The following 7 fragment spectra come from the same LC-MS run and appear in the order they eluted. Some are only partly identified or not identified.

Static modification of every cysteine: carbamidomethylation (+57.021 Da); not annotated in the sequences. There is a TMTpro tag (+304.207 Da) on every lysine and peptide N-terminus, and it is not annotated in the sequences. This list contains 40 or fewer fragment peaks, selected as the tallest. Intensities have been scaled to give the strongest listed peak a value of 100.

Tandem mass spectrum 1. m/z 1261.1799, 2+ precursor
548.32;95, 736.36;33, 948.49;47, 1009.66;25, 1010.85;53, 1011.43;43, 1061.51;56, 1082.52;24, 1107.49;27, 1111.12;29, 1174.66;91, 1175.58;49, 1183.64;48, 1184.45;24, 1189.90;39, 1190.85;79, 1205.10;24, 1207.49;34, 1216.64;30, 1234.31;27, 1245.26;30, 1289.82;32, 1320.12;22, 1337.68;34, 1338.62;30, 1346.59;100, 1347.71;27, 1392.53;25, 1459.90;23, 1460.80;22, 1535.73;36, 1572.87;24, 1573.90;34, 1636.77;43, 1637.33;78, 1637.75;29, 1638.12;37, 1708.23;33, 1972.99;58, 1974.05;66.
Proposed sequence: ANQCAVLIYTSGTTGMPK at M+1
ID confidence: 0.90
Close rivals: none in contention
Neutral mass: 2520.345 Da (M+1 peak)
Order taken from the database: A1-V6, S11-T14, G15-M16, P17-K18
Marked peaks: 548.32 [y(2)+]; 736.36 [y(4)+]; 1082.52 [y(8)+]; 1183.64 [y(9)+]; 1346.59 [y(10)+]; 1459.90 [y(11)+]; 1572.87 [y(12)+]; 948.49 [b(6)+]; 1061.51 [b(7)+]; 1174.66 [b(8)+]; 1337.68 [b(9)+]; 1972.99 [b(16)+]; 1175.58 [b(8)+ M+1]; 1184.45 [y(9)+ M+1]; 1338.62 [b(9)+ M+1]; 1347.71 [y(10)+ M+1]; 1460.80 [y(11)+ M+1]; 1974.05 [b(16)+ M+1]

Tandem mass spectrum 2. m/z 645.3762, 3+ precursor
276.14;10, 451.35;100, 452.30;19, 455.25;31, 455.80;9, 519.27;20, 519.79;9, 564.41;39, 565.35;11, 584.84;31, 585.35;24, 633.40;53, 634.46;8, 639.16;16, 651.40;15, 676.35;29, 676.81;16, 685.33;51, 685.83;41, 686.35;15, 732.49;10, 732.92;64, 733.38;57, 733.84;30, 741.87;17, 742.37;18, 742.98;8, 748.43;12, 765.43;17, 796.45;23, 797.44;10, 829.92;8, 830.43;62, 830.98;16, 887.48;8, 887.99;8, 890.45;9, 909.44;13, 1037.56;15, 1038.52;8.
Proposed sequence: NTLYLQMNSLK at M+1
ID confidence: 0.99
Close rivals: none in contention
Neutral mass: 1933.107 Da (M+1 peak)
Order taken from the database: N1-L3
Marked peaks: 451.35 [y(1)+]; 564.41 [y(2)+]; 651.40 [y(3)+]; 765.43 [y(4)+]; 633.40 [b(3)+]; 796.45 [b(4)+]; 909.44 [b(5)+]; 455.25 [b(5)++]; 1037.56 [b(6)+]; 519.27 [b(6)++]; 584.84 [b(7)++]; 685.33 [b(9)++]; 742.37 [b(10)++]; 748.43 [y(4)-NH3+]; 676.35 [b(9)-H2O++]; 732.92 [b(10)-H2O++]; 639.16 [prec-H2O+++]; 452.30 [y(1)+ M+1]; 565.35 [y(2)+ M+1]; 797.44 [b(4)+ M+1]; 1038.52 [b(6)+ M+1]

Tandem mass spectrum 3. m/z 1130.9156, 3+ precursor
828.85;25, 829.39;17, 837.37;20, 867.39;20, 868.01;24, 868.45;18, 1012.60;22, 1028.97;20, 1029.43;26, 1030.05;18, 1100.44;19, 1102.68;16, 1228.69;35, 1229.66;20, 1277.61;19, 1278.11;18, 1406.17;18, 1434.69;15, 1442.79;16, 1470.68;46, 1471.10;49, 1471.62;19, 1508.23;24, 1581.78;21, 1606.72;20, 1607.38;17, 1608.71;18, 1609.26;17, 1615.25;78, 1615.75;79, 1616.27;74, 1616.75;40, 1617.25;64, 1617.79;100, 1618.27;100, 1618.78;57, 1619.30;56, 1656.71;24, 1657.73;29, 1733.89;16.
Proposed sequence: AFN(+0.98)AETFTFHADMCTLSEKEK
ID confidence: 0.30
Close rivals: AFNAETFTFHADMCTLSEKEK at M+1 - 0.10
The extra dalton could be deamidation or an isotope peak.
Neutral mass: 3389.725 Da
Marked peaks for the first candidate: 1012.60 [y(3)+]; 1228.69 [y(5)+]; 1442.79 [y(7)+]; 1733.89 [y(9)+]; 867.39 [y(9)++]; 1029.43 [y(12)++]; 1102.68 [y(13)++]; 1277.61 [y(16)++]; 1434.69 [y(19)++]; 1508.23 [y(20)++]; 1657.73 [b(12)+]; 829.39 [b(12)++]; 1406.17 [b(19)++]; 1471.10 [b(20)++]; 1229.66 [y(5)+ M+1]

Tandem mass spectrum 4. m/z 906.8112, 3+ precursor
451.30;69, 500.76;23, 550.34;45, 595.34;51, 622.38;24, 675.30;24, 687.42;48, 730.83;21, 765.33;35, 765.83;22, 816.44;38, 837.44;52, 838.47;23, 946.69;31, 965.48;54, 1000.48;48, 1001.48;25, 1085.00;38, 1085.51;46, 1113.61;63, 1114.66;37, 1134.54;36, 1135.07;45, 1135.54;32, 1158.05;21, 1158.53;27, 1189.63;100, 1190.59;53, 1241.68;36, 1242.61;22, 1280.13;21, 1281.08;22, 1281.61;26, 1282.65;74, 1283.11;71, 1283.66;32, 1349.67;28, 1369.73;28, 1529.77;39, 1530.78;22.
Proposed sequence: VAFSQYLQQCPFEEHVK
ID confidence: 0.99
Close rivals: none in contention
Neutral mass: 2717.412 Da
Order taken from the database: A2-F3, S4-Q5, P11-E13
Marked peaks: 451.30 [y(1)+]; 550.34 [y(2)+]; 687.42 [y(3)+]; 816.44 [y(4)+]; 1189.63 [y(7)+]; 595.34 [y(7)++]; 1349.67 [y(8)+]; 675.30 [y(8)++]; 1158.53 [y(16)++]; 622.38 [b(3)+]; 837.44 [b(5)+]; 1000.48 [b(6)+]; 500.76 [b(6)++]; 1113.61 [b(7)+]; 1241.68 [b(8)+]; 1369.73 [b(9)+]; 1529.77 [b(10)+]; 765.33 [b(10)++]; 1085.51 [b(15)++]; 1134.54 [b(16)++]; 730.83 [y(9)-NH3++ or y(9)-H2O++]; 838.47 [b(5)+ M+1]; 1001.48 [b(6)+ M+1]; 1114.66 [b(7)+ M+1]; 1190.59 [y(7)+ M+1]; 1242.61 [b(8)+ M+1]; 1530.78 [b(10)+ M+1]

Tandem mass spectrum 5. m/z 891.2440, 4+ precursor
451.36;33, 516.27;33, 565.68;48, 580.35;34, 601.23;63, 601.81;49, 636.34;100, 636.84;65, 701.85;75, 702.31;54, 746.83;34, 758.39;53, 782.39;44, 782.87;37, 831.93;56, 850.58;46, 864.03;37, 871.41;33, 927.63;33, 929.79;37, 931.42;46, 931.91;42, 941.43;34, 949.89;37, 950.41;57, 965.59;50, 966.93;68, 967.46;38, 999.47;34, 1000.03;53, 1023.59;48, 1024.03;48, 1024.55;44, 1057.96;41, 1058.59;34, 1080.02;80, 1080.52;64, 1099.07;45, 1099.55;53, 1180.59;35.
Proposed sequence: SINPDEAVAYGAAVQAAILMGDKSEK at M+1
ID confidence: 0.90
Close rivals: none in contention
Taxon: Macaca mulatta
Neutral mass: 3560.947 Da (M+1 peak)
Order taken from the database: S1-A9, G11-A13, Q15-A16, M20-S24
Marked peaks: 451.36 [y(1)+]; 580.35 [y(2)+]; 1000.03 [y(13)++]; 1099.07 [y(16)++]; 1180.59 [y(17)++]; 782.39 [b(13)++]; 831.93 [b(14)++]; 931.42 [b(16)++]; 966.93 [b(17)++]; 1024.03 [b(18)++]; 1080.02 [b(19)++]

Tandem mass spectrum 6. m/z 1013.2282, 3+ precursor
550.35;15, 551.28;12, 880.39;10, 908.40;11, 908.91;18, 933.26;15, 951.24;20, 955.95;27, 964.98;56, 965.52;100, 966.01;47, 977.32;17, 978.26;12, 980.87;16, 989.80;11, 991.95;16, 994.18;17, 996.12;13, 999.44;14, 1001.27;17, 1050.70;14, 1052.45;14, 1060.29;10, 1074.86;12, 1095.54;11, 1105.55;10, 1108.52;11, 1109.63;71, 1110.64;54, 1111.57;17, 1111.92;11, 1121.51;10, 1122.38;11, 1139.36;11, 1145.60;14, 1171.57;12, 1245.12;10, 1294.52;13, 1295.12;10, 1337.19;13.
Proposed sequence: VNHAVLAVGYGEEN(+0.98)GIPYWIVK
ID confidence: 0.70
Close rivals: none in contention
Neutral mass: 3036.663 Da
Marked peaks: 550.35 [y(2)+]; 1109.63 [y(6)+]; 1050.70 [y(16)++]; 1108.52 [b(8)+]; 880.39 [b(14)++]; 908.91 [b(15)++]; 964.98 [b(16)++]; 1095.54 [b(18)++]; 1245.12 [b(20)++]; 1294.52 [b(21)++]; 1110.64 [y(6)+ M+1]

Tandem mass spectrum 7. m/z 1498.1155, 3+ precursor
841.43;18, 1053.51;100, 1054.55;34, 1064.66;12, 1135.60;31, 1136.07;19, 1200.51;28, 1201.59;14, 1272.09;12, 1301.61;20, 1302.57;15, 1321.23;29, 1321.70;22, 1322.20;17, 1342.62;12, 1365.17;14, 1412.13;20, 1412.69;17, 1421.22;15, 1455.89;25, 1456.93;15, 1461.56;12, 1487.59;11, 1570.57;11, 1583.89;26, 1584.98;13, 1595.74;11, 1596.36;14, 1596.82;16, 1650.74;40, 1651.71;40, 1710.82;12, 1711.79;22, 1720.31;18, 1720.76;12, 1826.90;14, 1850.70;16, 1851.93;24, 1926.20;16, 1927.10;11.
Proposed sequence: VIKDFMIQGGDITAGDGTGGVSIYGETFPDENFK at M+1
ID confidence: 0.85
Close rivals: none in contention
Neutral mass: 4491.325 Da (M+1 peak)
Order taken from the database: V1-D4, F5-M6, G9-I12, T13-D16, G17-G20, G25-E26, P29-D30, E31-K34
Marked peaks: 841.43 [y(4)+]; 1053.51 [y(6)+]; 1200.51 [y(7)+]; 1301.61 [y(8)+]; 1487.59 [y(10)+]; 1650.74 [y(11)+]; 1064.66 [b(4)+]; 1342.62 [b(6)+]; 1455.89 [b(7)+]; 1583.89 [b(8)+]; 1926.20 [b(12)+]; 1135.60 [b(16)++]; 1272.09 [b(20)++]; 1321.23 [b(21)++]; 1365.17 [b(22)++]; 1421.22 [b(23)++]; 1595.74 [b(26)++]; 1720.31 [b(28)++]; 1710.82 [b(28)-H2O++]; 1054.55 [y(6)+ M+1]; 1201.59 [y(7)+ M+1]; 1302.57 [y(8)+ M+1]; 1456.93 [b(7)+ M+1]; 1584.98 [b(8)+ M+1]; 1651.71 [y(11)+ M+1]; 1927.10 [b(12)+ M+1]

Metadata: The analysed material came from Macaca mulatta. Adult male rhesus macaques consumed daily THC edibles with stepwise dose increases, then stopped THC; each animal served as its own control. Seminal fluid was sampled before THC, at moderate and heavy THC doses, and after discontinuation, and compared by TMT quantitative proteomics. Sample conditions: run type: fraction series; material: seminal fluid; mixed conditions: pre-THC, moderate THC, heavy THC and post-discontinuation samples plus pooled reference. Proteins were digested with trypsin. Which instrument? Orbitrap Fusion. Fragments were measured at unit resolution, so match them within 0.5 m/z.